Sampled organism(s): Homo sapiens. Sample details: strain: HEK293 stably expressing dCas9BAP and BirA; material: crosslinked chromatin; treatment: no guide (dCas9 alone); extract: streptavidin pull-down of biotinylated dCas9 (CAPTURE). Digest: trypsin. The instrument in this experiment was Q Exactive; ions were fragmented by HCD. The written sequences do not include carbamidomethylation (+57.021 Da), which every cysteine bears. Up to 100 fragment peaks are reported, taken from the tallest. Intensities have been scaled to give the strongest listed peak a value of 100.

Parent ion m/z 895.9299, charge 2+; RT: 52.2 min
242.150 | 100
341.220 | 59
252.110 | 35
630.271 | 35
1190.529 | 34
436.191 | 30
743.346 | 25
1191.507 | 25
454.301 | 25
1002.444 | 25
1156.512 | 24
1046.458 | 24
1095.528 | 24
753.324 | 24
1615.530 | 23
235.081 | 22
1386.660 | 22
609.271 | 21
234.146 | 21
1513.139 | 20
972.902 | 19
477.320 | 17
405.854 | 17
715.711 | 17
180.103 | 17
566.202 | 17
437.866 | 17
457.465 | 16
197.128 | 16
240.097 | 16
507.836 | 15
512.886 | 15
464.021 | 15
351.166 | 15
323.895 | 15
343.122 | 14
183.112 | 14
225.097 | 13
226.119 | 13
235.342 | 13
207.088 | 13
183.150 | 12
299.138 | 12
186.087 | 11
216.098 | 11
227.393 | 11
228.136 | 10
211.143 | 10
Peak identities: 436.191 y3 +CEK; 630.271 y5 +GH; 743.346 y6 +L; 1046.458 y9 +TSD; 1190.529 y11 +GS; 242.150 b2 +[Carbamyl]-VV; 341.220 b3 +V; 454.301 b4 +L
Call: [Carbamyl]-VVVLM[Oxidation]GSTSDLGHCEK, 0.90
Formula: C73H123N21O27S2 | Calculated monoisotopic mass: 1789.8339 Da | Error: +6.3 ppm | Share of listed intensity explained: 33% | Bonds covered: 8 of 15 | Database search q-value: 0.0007 | Source protein: Bifunctional phosphoribosylaminoimidazole carboxylase/phosphoribosylaminoimidazole succinocarboxamide synthetase (PAICS, P22234) | Position in protein: 268-283 | Order taken from the database: V1-V2, G6-S7, T8-D10, G12-H13, C14-K16